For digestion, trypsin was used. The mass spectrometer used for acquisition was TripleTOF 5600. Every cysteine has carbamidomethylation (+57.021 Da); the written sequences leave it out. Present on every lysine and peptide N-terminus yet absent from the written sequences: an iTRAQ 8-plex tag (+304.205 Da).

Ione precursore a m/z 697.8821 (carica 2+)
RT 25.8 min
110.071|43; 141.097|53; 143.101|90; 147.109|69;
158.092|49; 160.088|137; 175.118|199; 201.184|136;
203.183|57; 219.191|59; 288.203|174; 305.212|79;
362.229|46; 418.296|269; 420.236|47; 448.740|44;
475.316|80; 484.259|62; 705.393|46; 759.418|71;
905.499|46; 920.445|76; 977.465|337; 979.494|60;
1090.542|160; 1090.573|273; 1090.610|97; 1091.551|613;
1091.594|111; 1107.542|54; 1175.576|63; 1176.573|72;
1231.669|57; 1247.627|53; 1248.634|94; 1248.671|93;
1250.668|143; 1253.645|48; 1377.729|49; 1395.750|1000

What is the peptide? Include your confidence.
LGPYNEELR (99%)

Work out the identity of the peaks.
158.092  y1-NH3
175.118  y1
288.203  y2
305.212  cleaved tag
418.296  b1
475.316  b2
920.445  y7
977.465  y8
1090.542  b7-NH3
1107.542  b7

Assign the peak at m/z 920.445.
m/z 920.445 is labelled y7, which refers to the last 7 residues (PYNEELR), charge 1+.

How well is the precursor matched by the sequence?
Calc. m/z 697.8827, error -0.8 ppm.

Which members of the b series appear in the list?
b1, b2 and b7.